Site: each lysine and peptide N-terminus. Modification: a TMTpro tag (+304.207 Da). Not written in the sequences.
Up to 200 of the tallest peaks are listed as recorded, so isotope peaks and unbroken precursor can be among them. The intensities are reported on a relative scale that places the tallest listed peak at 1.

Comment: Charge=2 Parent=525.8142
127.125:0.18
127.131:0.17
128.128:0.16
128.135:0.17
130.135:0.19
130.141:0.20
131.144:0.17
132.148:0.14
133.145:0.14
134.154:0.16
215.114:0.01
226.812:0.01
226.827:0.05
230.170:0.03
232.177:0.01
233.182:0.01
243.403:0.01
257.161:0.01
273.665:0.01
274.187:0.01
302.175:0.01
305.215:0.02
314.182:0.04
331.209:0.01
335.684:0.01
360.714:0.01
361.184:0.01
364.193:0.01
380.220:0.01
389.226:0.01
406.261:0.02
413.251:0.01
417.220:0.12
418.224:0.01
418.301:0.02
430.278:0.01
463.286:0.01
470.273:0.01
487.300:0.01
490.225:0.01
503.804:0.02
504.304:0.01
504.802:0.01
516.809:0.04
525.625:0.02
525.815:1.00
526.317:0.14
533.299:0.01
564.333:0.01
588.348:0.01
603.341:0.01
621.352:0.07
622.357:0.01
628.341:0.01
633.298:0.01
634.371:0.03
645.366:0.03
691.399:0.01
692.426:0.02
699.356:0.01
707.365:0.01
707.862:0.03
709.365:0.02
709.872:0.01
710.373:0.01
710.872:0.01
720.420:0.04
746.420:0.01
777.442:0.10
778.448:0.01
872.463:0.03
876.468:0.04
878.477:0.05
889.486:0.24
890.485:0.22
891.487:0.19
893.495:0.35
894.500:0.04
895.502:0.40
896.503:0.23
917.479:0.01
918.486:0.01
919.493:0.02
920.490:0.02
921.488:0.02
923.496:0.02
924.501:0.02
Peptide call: TGTGVGVR (prob. 0.99)
Calculated mass: 1049.6154 Da; Precursor error: -1.5 ppm; Bonds covered: 6 of 7; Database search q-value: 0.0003; Observed mass: 1049.614 Da
Identified fragments: 127.125 reporter ion | 127.131 reporter ion | 128.128 reporter ion | 128.135 reporter ion | 130.135 reporter ion | 130.141 reporter ion | 131.144 reporter ion | 132.148 reporter ion | 133.145 reporter ion | 134.154 reporter ion | 257.161 y(2)-NH3 | 274.187 y(2) | 305.215 whole tag | 314.182 y(3)-NH3 | 331.209 y(3) | 406.261 b(1) | 413.251 y(4)-NH3 | 430.278 y(4) | 463.286 b(2) | 470.273 y(5)-NH3 | 487.300 y(5) | 516.809 p-H2O^2 | 525.815 p^2 | 526.317 p^2 M+1 | 564.333 b(3) | 588.348 y(6) | 603.341 b(4)-H2O | 621.352 b(4) | 622.357 b(4) M+1 | 628.341 y(7)-NH3 | 645.366 y(7) | 692.426 a(5) | 720.420 b(5) | 777.442 b(6) | 778.448 b(6) M+1

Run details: The digestion used trypsin. The experiment used Orbitrap Fusion Lumos as its mass spectrometer.